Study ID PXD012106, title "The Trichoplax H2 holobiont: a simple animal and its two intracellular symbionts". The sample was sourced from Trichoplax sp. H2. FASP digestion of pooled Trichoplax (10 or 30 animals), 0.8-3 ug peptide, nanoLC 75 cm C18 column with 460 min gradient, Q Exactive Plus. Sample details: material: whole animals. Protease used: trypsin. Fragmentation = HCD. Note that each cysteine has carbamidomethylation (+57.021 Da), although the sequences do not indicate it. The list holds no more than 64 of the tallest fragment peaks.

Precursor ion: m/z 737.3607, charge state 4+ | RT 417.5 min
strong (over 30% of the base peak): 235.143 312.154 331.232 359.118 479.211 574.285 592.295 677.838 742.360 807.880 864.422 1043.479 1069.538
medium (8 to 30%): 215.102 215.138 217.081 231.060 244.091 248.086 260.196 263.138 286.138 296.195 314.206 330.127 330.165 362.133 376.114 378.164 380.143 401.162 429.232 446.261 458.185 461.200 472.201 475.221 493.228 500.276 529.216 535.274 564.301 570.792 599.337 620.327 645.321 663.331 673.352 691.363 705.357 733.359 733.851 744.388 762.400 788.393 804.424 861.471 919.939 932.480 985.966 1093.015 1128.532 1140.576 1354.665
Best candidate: VYDTIVAVDDQLMEDVAHQVCVDALK
How sure: near certain, 99%
Also possible: none close
Molecular formula: C127H204N32O44S2
Calculated monoisotopic mass: 2945.4151 Da
Precursor mass error: -0.5 ppm
Backbone bonds with an ion: 21 of 25
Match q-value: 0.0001
Assigned peaks: 260.196 -> y2 | 331.232 -> y3 | 446.261 -> y4 | 705.357 -> y6 | 804.424 -> y7 | 932.480 -> y8 | 1069.538 -> y9 | 535.274 -> y9^2+ | 1140.576 -> y10 | 570.792 -> y10^2+ | 620.327 -> y11^2+ | 1354.665 -> y12 | 677.838 -> y12^2+ | 742.360 -> y13^2+ | 807.880 -> y14^2+ | 864.422 -> y15^2+ | 985.966 -> y17^2+ | 1043.479 -> y18^2+ | 1093.015 -> y19^2+ | 1128.532 -> y20^2+ | 263.138 -> b2 | 378.164 -> b3 | 479.211 -> b4 | 592.295 -> b5 | 691.363 -> b6 | 762.400 -> b7 | 861.471 -> b8 | 314.206 -> y3-17 | 429.232 -> y4-17 | 733.359 -> y13-18^2+ | 733.851 -> y13-17^2+ | 919.939 -> y16-17^2+ | 461.200 -> b4-18 | 574.285 -> b5-18 | 673.352 -> b6-18 | 744.388 -> b7-18 | 235.143 -> a2 | 564.301 -> a5 | 215.102 -> VD internal | 215.138 -> TI internal | 217.081 -> DT internal | 231.060 -> DD internal | 244.091 -> DQ internal | 286.138 -> AVD internal | 312.154 -> DTI-18 internal | 330.127 -> VDD internal | 330.165 -> DTI internal | 359.118 -> DDQ internal | 362.133 -> YDT-18 internal | 376.114 -> MED internal | 380.143 -> YDT internal | 401.162 -> AVDD internal | 458.185 -> VDDQ internal | 472.201 -> DDQL internal | 493.228 -> YDTI internal